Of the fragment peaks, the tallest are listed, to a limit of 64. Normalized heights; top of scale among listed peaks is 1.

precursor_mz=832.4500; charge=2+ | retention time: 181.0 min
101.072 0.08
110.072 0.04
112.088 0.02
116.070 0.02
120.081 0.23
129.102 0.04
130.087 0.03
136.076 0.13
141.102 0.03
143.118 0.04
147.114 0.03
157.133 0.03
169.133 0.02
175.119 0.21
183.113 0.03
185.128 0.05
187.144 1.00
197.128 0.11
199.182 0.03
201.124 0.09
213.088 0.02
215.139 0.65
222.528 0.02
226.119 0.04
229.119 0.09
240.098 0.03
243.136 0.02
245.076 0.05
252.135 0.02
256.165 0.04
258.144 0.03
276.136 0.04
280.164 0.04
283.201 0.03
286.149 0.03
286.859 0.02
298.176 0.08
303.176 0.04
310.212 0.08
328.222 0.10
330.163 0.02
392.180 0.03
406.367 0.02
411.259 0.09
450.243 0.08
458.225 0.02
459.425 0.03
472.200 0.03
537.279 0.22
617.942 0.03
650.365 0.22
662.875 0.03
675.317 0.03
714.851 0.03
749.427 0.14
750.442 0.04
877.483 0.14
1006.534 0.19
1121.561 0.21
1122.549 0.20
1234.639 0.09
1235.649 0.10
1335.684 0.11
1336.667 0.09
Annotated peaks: 175.119: y1 +R, 303.176: y2 +Q, 450.243: y3 +F, 537.279: y4 +S, 650.365: y5 +L, 749.427: y6 +V, 877.483: y7 +Q, 1006.534: y8 +E, 1121.561: y9 +D, 1234.639: y10 +L, 1335.684: y11 +T, 215.139: b2 +TL, 328.222: b3 +L, 286.149: y2-NH3, 197.128: b2-H2O, 310.212: b3-H2O, 411.259: b4-H2O, 187.144: a2, 183.113: internal LS-H2O, 201.124: internal LS, 229.119: internal LD, 245.076: internal DE, 276.136: internal FQ, 330.163: internal TLD, 472.200: internal DEQV, 101.072: imm. Q, 112.088: imm. R-NH3, 120.081: imm. F, 1235.649: y10 isotope
Likeliest peptide: TLLTLDEQVLSFQR at M+1 (confidence 0.90)
Matched intensity: 76%
Bonds covered: 12 of 13
From protein: Signal-induced proliferation-associated protein 1 (SIPA1, Q96FS4)
Position in protein: 320-333
Organism: Homo sapiens
Observed mass: 1662.885 Da (M+1 peak)
Order not fixed by the main ion series: T1-L2

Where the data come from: The sample material stems from Homo sapiens. Recorded for this sample: strain: primary human umbilical vein endothelial cells (HUVEC); material: cells; extract: nuclear protein fraction; treatment: untreated control; method: Q Exactive, data-dependent label-free. Proteins were digested with trypsin. Fragmented using HCD.